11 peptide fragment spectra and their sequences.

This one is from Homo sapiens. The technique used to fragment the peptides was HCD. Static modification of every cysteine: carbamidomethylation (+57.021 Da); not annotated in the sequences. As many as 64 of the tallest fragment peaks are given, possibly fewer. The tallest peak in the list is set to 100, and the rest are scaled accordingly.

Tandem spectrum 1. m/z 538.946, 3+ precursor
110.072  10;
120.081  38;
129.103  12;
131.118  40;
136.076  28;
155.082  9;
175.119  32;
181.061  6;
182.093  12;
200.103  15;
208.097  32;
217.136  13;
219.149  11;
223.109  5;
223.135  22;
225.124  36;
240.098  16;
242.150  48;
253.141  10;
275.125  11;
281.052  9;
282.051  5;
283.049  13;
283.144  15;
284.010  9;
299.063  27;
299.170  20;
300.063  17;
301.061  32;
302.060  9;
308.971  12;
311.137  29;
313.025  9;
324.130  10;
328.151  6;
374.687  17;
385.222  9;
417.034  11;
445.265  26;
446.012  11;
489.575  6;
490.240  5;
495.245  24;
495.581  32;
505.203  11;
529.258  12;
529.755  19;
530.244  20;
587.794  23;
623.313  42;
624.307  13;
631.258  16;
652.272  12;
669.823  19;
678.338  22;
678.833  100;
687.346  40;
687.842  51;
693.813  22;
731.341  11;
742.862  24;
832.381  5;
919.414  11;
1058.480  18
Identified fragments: 175.119 y1, 223.135 y3^2, 225.124 b2-NH3, 242.150 b2, 299.170 internal QAV, 328.151 internal PTE, 374.687 y6^2, 445.265 y3, 529.258 y9-H2O^2, 587.794 y10^2, 623.313 y11^2, 631.258 internal PTESTD, 678.338 y12-H2O^2, 678.833 y12-NH3^2, 687.346 y12^2, 687.842 y12^2 iso1, 731.341 y6-NH3, 742.862 y13-NH3^2, 1058.480 y9-NH3
ID: LQQAVPTESTDNRR
Match confidence: fairly high, 90%
Other contenders: none

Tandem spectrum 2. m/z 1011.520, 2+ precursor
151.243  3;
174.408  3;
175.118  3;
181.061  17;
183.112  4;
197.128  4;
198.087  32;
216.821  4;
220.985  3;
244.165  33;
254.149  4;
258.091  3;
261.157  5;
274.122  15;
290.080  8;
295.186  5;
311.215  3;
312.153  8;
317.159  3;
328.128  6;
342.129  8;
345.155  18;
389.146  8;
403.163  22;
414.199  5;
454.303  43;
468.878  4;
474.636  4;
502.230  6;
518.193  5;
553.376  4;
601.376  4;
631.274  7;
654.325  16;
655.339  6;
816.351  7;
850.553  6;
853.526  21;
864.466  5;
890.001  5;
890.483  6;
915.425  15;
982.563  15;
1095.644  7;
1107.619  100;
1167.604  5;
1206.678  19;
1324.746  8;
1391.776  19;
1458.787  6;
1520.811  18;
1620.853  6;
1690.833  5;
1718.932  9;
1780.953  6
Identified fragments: 197.128 internal VP, 244.165 y2, 258.091 internal PC, 274.122 b2, 290.080 internal CE, 389.146 internal CEV, 403.163 b3, 414.199 internal VEGQ, 454.303 y4, 502.230 b4, 518.193 internal CEVE, 553.376 y5, 631.274 b5, 654.325 internal PCPSLV, 816.351 b7, 850.553 y8, 915.425 b8, 1107.619 y10, 1206.678 y11, 1391.776 y13, 1520.811 y14
ID: ICEVEGQVPCPSLVPLPK
Match confidence: high, 99%
Other contenders: none

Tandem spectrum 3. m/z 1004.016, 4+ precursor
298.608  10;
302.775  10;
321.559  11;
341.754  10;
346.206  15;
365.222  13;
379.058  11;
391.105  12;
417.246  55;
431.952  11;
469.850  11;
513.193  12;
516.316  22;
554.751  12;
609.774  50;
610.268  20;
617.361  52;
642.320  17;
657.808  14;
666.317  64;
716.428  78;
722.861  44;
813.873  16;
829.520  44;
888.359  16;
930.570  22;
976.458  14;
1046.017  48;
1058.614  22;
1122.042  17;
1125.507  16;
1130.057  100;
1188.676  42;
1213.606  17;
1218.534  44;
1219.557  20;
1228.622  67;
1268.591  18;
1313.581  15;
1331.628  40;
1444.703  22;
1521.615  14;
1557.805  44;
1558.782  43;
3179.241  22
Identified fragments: 346.206 y4, 365.222 internal PVPA, 417.246 y5, 513.193 internal PAGGDD, 516.316 y6, 609.774 b11^2, 617.361 y7, 642.320 b6, 657.808 b12-NH3^2, 666.317 b12^2, 716.428 y8, 722.861 b13^2, 829.520 y9, 930.570 y10, 1046.017 y21^2, 1058.614 y11, 1130.057 y23^2, 1218.534 b11, 1331.628 b12, 1444.703 b13, 1557.805 b14
ID: GLRAEDGFEDQILIPVPAPAGGDDDYIEQTLVTVAAAGK as its M+1 isotope
Match confidence: fairly high, 90%
Other contenders: none

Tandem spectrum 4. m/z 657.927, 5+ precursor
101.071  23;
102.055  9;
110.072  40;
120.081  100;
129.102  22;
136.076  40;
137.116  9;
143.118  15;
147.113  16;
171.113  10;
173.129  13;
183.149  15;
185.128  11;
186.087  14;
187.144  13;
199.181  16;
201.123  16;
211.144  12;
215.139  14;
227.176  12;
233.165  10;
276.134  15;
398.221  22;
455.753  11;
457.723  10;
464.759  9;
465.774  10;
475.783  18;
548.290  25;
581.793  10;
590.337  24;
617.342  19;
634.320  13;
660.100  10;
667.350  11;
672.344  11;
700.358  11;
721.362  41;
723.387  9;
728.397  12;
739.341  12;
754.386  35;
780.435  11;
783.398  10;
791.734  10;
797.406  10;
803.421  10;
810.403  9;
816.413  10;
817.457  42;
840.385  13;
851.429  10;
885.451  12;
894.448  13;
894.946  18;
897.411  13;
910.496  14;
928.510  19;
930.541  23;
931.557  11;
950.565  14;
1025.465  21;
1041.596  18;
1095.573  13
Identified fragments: 101.071 immonium Q, 102.055 immonium E, 110.072 immonium H, 120.081 immonium F, 129.102 y1-H2O, 136.076 immonium Y, 147.113 y1, 173.129 internal SL-CO, 183.149 internal PL-CO, 186.087 internal GQ, 187.144 y3^2, 199.181 internal LL-CO, 201.123 internal SL, 211.144 internal PL, 227.176 internal LL, 233.165 a2, 276.134 internal FQ, 398.221 b3, 548.290 y9^2, 672.344 y17^3, 721.362 y18^3, 739.341 b6, 754.386 y19^3, 840.385 b7, 894.448 y15^2, 894.946 y15^2 iso1, 897.411 b8, 1025.465 b9, 1095.573 y9
ID: LFHPEDTGQVFQVSHSFPHPLYDM(+15.99)SLLK
Match confidence: fairly high, 90%
Other contenders: none

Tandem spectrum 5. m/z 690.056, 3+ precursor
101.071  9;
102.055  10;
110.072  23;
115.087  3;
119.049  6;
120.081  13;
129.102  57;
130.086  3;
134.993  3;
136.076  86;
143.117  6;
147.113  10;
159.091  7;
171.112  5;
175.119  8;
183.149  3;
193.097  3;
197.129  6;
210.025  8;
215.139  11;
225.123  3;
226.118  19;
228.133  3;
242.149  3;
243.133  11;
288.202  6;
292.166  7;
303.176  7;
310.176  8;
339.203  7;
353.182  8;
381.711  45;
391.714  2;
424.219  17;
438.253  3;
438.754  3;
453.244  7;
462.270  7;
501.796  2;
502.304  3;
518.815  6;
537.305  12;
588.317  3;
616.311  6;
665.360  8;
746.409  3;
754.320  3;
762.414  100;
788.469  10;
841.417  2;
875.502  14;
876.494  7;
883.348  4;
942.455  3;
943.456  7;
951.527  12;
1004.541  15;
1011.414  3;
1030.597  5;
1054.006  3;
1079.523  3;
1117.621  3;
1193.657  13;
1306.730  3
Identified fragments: 101.071 immonium Q, 102.055 immonium E, 129.102 y1-H2O, 130.086 y1-NH3, 136.076 immonium Y, 143.117 internal GL-CO, 147.113 y1, 171.112 internal GL, 215.139 internal LE-CO, 225.123 internal LE-H2O, 226.118 internal PQ, 228.133 internal IN, 242.149 internal QI, 243.133 internal LE, 292.166 b2, 310.176 y2, 339.203 internal LPQ, 381.711 y6^2, 424.219 y3, 438.253 y7^2, 453.244 internal PQIN, 537.305 y4, 616.311 internal PQINY, 665.360 y5, 762.414 y6, 788.469 b8, 875.502 y7, 951.527 b9, 1004.541 y8, 1117.621 y9, 1193.657 b11, 1306.730 b12
ID: YKVGLGLGYLELPQINYK
Match confidence: high, 99%
Other contenders: none

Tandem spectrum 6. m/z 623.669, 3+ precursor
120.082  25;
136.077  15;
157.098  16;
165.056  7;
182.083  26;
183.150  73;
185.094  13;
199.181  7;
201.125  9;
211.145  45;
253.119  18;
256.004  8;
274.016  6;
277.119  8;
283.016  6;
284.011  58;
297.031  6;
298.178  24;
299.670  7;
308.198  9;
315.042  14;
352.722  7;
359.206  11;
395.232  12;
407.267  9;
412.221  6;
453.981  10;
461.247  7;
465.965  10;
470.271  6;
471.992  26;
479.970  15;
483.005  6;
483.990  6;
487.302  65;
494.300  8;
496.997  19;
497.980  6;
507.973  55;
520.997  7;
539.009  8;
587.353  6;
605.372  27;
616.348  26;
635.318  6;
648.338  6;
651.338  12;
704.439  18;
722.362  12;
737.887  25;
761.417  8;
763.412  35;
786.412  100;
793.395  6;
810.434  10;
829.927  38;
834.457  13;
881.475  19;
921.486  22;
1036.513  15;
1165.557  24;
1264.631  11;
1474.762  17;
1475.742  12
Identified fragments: 120.082 immonium F, 157.098 internal SP-CO, 183.150 a2, 185.094 internal SP, 201.125 internal LS, 211.145 b2, 277.119 internal FE, 298.178 b3, 299.670 y5-H2O^2, 308.198 internal PPL, 395.232 b4, 407.267 internal PPLV, 461.247 y8^2, 470.271 y4-NH3, 487.302 y4, 605.372 b6, 616.348 y5, 651.338 internal PPLVED, 704.439 b7, 737.887 y13^2, 763.412 y6, 786.412 y14^2, 829.927 y15^2, 834.457 y7, 921.486 y8, 1036.513 y9, 1165.557 y10, 1264.631 y11, 1474.762 y13
ID: PLSPPLVEDSAFEPSRK
Match confidence: high, 99%
Other contenders: none

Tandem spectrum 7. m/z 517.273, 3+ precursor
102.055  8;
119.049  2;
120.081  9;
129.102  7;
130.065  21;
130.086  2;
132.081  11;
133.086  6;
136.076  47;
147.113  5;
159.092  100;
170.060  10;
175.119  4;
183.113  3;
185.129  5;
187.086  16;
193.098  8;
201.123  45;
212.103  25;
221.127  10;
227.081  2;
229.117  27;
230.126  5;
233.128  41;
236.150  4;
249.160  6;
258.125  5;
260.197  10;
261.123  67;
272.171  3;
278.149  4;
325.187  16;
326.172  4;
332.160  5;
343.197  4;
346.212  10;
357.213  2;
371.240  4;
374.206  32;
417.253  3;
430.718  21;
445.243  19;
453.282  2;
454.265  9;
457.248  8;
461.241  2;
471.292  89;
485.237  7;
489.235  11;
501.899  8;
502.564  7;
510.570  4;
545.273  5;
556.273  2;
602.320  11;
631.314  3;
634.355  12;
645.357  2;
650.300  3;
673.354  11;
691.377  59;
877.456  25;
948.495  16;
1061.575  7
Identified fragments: 102.055 immonium E, 129.102 y1-H2O, 130.086 y1-NH3, 136.076 immonium Y, 147.113 y1, 159.092 immonium W, 185.129 internal IA, 201.123 a2, 212.103 internal PN, 229.117 b2, 233.128 internal PY-CO, 236.150 y4^2, 258.125 internal AW, 260.197 y2, 261.123 internal PY, 325.187 internal PNL, 326.172 b3, 357.213 y3-NH3, 374.206 internal PYI, 430.718 y7-NH3^2, 445.243 internal PYIA, 453.282 y4-H2O, 454.265 y4-NH3, 461.241 a4, 471.292 y4, 489.235 b4, 602.320 b5, 634.355 y5, 645.357 a6, 673.354 b6, 691.377 y6, 877.456 y7, 948.495 y8, 1061.575 y9
ID: VEPYIAWGYPNLK
Match confidence: high, 99%
Other contenders: none

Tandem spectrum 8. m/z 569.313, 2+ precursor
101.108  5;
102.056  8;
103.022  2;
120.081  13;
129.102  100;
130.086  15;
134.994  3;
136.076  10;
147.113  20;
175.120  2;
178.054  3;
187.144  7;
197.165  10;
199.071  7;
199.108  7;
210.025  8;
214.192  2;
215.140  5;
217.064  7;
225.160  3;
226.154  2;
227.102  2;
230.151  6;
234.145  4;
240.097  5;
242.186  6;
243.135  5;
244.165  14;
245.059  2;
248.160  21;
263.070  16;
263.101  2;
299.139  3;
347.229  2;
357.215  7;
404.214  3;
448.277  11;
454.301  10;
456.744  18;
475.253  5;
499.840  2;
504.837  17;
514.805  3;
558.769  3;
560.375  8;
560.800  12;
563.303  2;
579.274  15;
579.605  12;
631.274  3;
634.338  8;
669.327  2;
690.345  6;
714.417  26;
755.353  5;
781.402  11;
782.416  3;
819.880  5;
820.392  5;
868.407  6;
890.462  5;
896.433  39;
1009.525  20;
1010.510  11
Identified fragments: 101.108 a1, 120.081 immonium F, 129.102 y1-H2O, 130.086 y1-NH3, 147.113 y1, 214.192 a2, 225.160 b2-NH3, 230.151 y2-H2O, 242.186 b2, 248.160 y2, 347.229 y3, 357.215 b3, 448.277 y4, 560.800 precursor-NH3^2, 563.303 y5, 634.338 y6, 690.345 b6, 781.402 y7, 890.462 b8, 896.433 y8, 1009.525 y9
ID: KIDFADTVTK
Match confidence: high, 99%
Other contenders: none

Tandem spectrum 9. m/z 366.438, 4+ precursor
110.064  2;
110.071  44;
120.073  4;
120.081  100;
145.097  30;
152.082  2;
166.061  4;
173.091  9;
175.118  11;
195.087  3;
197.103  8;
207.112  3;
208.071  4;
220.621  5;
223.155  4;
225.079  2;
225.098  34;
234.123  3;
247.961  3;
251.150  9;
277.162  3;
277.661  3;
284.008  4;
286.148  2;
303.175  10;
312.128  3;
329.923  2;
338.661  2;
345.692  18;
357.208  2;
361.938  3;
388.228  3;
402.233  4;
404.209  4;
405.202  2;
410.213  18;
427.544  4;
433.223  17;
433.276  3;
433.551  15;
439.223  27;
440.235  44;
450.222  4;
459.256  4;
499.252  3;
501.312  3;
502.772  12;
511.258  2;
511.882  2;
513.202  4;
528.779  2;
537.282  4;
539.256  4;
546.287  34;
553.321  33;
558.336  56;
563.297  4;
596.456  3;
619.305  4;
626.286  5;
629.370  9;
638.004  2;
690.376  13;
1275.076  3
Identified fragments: 110.071 immonium H, 120.081 immonium F, 175.118 y1, 197.103 internal SH-CO, 207.112 a2, 220.621 y3^2, 223.155 internal LH-CO, 225.098 internal SH, 251.150 internal LH, 277.162 y4^2, 286.148 y2-NH3, 303.175 y2, 312.128 internal SHS, 345.692 y5^2, 361.938 precursor-H2O^4, 402.233 y6^2, 410.213 y10^3, 439.223 y11^3, 440.235 y3, 459.256 y7^2, 502.772 y8^2, 537.282 y9-H2O^2, 546.287 y9^2, 553.321 y4, 690.376 y5
ID: FSHSSNLHIHQR
Match confidence: high, 99%
Other contenders: none

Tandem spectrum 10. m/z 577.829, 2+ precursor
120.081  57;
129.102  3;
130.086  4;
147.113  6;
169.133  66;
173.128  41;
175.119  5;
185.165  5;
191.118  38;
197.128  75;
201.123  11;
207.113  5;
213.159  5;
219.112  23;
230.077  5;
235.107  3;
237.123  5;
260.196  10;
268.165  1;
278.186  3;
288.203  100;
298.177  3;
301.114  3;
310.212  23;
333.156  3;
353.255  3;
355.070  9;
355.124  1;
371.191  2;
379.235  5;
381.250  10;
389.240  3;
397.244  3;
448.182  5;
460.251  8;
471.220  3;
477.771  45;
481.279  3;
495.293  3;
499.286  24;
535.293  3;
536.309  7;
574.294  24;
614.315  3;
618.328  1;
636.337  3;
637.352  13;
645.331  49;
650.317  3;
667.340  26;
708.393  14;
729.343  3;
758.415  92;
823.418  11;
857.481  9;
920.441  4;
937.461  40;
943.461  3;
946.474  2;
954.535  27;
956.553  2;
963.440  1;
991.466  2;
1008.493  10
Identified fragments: 169.133 internal PV-CO, 173.128 a2, 175.119 y1, 185.165 internal VI-CO, 197.128 internal PV, 201.123 b2, 213.159 internal VI, 288.203 y2, 298.177 b3, 310.212 internal IPV, 379.235 b4-H2O, 381.250 internal PVIA, 397.244 b4, 460.251 y4, 477.771 y9^2, 495.293 internal PVIAN, 574.294 y5, 645.331 y6, 758.415 y7, 857.481 y8, 954.535 y9
ID: SIPVIANGDIR
Match confidence: high, 99%
Other contenders: none

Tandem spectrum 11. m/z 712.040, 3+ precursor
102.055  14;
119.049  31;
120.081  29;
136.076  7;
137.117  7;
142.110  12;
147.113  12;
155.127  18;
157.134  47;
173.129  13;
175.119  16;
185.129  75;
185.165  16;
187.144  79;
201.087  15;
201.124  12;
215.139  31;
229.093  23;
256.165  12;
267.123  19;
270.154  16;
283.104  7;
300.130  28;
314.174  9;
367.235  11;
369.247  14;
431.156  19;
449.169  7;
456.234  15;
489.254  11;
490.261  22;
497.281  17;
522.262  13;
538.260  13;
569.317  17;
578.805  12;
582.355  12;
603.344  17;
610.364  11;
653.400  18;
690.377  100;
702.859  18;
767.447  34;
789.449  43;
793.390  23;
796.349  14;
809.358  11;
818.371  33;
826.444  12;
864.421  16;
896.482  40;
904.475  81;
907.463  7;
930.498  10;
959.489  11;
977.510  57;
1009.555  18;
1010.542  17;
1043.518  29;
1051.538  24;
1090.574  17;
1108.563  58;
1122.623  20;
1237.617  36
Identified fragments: 102.055 immonium E, 120.081 immonium F, 175.119 y1, 449.169 internal EGFD, 603.344 y5, 690.377 y6, 702.859 y13-NH3^2, 789.449 y7, 826.444 b7, 904.475 y8, 1051.538 y9, 1108.563 y10, 1237.617 y11
ID: SWSVPRLAEGFDVSTDVIR
Match confidence: high, 99%
Other contenders: none